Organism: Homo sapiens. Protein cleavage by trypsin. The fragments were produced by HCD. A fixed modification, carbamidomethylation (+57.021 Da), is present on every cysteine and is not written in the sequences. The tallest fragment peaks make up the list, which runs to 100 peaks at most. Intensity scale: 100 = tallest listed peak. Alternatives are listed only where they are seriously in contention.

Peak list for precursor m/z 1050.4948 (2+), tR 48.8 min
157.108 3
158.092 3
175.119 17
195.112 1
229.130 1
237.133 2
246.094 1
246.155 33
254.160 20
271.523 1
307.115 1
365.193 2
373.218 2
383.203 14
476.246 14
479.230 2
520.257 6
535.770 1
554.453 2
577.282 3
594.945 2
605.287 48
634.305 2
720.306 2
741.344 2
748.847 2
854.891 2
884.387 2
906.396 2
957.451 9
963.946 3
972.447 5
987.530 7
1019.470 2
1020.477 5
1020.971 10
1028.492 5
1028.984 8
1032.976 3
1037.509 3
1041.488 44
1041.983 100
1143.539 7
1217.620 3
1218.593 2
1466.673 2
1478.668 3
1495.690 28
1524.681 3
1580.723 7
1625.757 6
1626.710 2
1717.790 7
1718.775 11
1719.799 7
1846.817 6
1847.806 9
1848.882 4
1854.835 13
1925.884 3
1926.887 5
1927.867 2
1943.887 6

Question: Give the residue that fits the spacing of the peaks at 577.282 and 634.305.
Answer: The distance between the peaks is 57.023, which fits the residue mass of glycine (G), 57.021.

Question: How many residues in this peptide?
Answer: 18 amino acid residues.

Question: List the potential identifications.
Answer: RPEHGGPPELFYDETEAR
Probability correct: 99%

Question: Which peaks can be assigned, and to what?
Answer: y1-H2O 157.108 | y1-NH3 158.092 | y1 175.119 | int(PP) 195.112 | y2-NH3 229.130 | b2-NH3 237.133 | y2 246.155 | b2 254.160 | b3-H2O 365.193 | b3 383.203 | y4 476.246 | b9++ 479.230 | b4 520.257 | b10++ 535.770 | b5 577.282 | y5 605.287 | b6 634.305 | y6 720.306 | b15-NH3++ 854.891 | b9 957.451 | y17++ 972.447 | prec-H2O++ 1041.488 | prec-NH3++ 1041.983 | y9 1143.539 | b11 1217.620 | y12 1466.673 | b13-NH3 1478.668 | b13 1495.690 | y14 1580.723 | y15 1717.790 | y16 1846.817 | y16 M+1 1847.806 | b16 1854.835 | b17 1925.884 | b17 M+1 1926.887 | y17 1943.887